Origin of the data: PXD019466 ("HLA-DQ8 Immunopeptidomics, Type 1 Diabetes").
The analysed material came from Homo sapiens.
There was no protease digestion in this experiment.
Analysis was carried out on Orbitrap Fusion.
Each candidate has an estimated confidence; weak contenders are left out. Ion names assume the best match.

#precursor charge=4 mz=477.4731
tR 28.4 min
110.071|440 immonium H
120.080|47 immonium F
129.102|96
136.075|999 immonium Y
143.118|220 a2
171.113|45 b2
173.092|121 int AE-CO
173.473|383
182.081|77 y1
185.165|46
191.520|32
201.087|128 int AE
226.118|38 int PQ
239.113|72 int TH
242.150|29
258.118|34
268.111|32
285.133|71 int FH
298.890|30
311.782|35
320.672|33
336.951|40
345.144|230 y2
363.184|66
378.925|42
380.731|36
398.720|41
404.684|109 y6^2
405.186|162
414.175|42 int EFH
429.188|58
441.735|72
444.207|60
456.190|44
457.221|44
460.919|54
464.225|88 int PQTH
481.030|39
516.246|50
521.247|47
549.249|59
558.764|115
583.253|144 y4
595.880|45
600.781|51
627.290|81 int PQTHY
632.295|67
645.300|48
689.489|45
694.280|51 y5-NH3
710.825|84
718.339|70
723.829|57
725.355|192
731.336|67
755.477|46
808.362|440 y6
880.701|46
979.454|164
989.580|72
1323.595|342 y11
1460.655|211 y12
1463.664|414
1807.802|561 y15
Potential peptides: {"VAEFHGTKDNPQTHYY": "99%"}
Calculated monoisotopic mass: 1905.8646 Da; Explained intensity: 58%; Bond coverage: 8 of 15; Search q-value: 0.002; Neutral mass: 1905.863 Da